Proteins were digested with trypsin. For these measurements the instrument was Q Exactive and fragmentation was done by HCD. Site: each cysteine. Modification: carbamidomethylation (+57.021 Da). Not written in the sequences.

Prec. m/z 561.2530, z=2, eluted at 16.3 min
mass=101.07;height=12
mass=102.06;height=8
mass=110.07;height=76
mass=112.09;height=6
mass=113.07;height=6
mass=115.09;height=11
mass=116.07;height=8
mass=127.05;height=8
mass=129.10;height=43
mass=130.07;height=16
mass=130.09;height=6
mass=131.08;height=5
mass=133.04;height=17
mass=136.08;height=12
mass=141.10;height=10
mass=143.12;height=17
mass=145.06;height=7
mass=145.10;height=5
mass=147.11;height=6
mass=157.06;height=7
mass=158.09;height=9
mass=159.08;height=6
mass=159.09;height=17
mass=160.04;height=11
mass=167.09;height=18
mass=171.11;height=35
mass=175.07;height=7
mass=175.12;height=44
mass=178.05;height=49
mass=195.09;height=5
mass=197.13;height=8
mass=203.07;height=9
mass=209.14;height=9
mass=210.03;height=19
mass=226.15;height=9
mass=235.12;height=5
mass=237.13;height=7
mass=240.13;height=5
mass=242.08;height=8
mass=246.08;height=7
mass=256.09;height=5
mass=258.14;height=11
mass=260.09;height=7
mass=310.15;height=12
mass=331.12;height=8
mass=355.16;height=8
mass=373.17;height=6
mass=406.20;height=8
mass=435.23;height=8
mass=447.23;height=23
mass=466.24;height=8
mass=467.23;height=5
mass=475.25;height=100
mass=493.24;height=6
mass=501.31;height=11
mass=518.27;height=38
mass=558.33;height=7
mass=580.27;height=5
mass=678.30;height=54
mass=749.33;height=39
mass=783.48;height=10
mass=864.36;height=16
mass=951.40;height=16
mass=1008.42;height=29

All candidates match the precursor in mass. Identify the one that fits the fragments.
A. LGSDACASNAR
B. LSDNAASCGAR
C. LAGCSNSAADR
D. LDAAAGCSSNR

A

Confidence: 99%
Fragment ions: 175.12 = y1 +R; 447.23 = y4 +SNA; 518.27 = y5 +A; 678.30 = y6 +C; 749.33 = y7 +A; 864.36 = y8 +D; 951.40 = y9 +S; 1008.42 = y10 +G; 171.11 = b2 +LG; 258.14 = b3 +S; 373.17 = b4 +D; 158.09 = y1-NH3; 240.13 = b3-H2O; 355.16 = b4-H2O; 143.12 = a2; 242.08 = int(GSD-H2O); 260.09 = int(GSD); 331.12 = int(GSDA); 112.09 = imm R-NH3; 133.04 = imm C(cam)